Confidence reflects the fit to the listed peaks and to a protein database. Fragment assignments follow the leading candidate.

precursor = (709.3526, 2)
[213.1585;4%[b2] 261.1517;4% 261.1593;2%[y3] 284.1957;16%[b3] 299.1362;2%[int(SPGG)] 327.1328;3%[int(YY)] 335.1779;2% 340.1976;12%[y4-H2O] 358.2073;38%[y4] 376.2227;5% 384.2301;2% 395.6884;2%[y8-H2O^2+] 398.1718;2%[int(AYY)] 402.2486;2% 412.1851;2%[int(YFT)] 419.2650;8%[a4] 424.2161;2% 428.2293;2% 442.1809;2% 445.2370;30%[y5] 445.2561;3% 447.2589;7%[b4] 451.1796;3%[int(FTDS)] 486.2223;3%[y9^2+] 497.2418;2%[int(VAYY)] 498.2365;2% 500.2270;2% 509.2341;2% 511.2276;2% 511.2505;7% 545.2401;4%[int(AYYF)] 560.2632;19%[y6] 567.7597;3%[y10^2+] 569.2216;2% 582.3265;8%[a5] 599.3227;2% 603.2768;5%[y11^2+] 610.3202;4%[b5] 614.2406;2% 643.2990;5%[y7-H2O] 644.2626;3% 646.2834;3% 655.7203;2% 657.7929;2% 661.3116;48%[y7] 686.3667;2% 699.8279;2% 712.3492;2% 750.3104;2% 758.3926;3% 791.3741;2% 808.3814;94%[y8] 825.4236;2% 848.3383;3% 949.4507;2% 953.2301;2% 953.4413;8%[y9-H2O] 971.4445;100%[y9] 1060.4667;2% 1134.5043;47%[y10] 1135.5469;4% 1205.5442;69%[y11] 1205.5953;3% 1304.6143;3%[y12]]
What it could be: {"LVAYYFTDSPGGK": "99%"}
Mods: none
Chemical formula: C67H96N14O20
Theoretical neutral mass: 1416.6925 Da
Explained intensity: 87%
Bond coverage: 10 of 12
Observed mass: 1416.691 Da
Residues the ladder does not order: G11-K13

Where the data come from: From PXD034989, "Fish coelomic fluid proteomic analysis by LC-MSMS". Peptides were generated by digestion with trypsin. Instrument used: timsTOF Pro.